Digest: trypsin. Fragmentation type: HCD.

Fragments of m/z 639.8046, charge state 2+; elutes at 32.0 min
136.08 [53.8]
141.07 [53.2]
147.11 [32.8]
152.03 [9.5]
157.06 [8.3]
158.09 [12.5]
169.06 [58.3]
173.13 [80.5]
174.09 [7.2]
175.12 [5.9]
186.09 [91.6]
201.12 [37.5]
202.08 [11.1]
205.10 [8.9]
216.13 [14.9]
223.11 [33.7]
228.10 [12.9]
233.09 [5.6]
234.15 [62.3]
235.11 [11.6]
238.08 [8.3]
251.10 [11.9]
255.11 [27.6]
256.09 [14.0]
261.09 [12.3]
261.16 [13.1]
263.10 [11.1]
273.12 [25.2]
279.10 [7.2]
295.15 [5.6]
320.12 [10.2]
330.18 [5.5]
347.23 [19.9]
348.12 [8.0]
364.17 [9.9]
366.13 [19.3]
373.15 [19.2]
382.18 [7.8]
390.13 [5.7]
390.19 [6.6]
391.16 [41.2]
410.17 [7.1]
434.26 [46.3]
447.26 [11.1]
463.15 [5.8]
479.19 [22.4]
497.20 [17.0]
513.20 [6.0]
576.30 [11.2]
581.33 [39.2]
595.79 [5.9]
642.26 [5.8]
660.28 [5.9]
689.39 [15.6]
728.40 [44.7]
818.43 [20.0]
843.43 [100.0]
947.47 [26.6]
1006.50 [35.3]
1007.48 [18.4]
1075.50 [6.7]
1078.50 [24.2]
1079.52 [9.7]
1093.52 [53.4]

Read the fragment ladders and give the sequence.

At charge 2+, a precursor m/z of 639.8046 gives a neutral mass of 1277.595 Da.

Reading the y ions from the C-terminus, with water plus a proton (19.018) as the start:
y1 147.11: +128.09 = K
y2 234.15: +87.04 = S
y3 347.23: +113.08 = L/I
y4 434.26: +87.03 = S
y5 581.33: +147.07 = F
y6 728.40: +147.07 = F
y7 843.43: +115.03 = D
y8 1006.50: +163.07 = Y
y9 1093.52: +87.02 = S
Whole peptide (MH+) minus the last y ion: 185.08 = possibly A + N, or G + Q (order not shown)

b series, N-terminal residue first, counted from a proton (1.007):
b2 186.09: +185.08 = possibly A + N, or G + Q (order not shown)
b3 273.12: +87.03 = S

Putting the steps together: <gap 185.08>SYDFFSLSK. This is not a full sequence. L = Leu or Ile.

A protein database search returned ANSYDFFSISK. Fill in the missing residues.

185.08 = AN (calculated 185.080)
Calculated mass 1277.593 Da; observed 1277.595 Da.

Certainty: 0.99
Annotation: 147.11 -> y(1)+ +K | 234.15 -> y(2)+ +S | 347.23 -> y(3)+ +I | 434.26 -> y(4)+ +S | 581.33 -> y(5)+ +F | 728.40 -> y(6)+ +F | 843.43 -> y(7)+ +D | 1006.50 -> y(8)+ +Y | 1093.52 -> y(9)+ +S | 186.09 -> b(2)+ +AN | 273.12 -> b(3)+ +S | 216.13 -> y(2)-H2O+ | 1075.50 -> y(9)-H2O+ | 169.06 -> b(2)-NH3+ | 255.11 -> b(3)-H2O+ | 256.09 -> b(3)-NH3+ | 158.09 -> a(2)+ | 174.09 -> NS-CO internal | 202.08 -> NS internal | 223.11 -> SY-CO internal | 233.09 -> SY-H2O internal | 235.11 -> FS internal | 251.10 -> SY internal | 263.10 -> DF internal | 279.10 -> YD internal | 295.15 -> FF internal | 348.12 -> SYD-H2O internal | 364.17 -> FFS-H2O internal | 366.13 -> SYD internal | 382.18 -> FFS internal | 410.17 -> DFF internal | 497.20 -> DFFS internal | 513.20 -> SYDF internal | 136.08 -> imm Y
Further peaks fit a co-eluting peptide: SLMEEIESVGGK [z=2] - 201.12 -> b(2)+ | 261.16 -> y(3)+ | 447.26 -> y(5)+ | 576.30 -> y(6)+ | 689.39 -> y(7)+ | 818.43 -> y(8)+ | 947.47 -> y(9)+ | 1078.50 -> y(10)+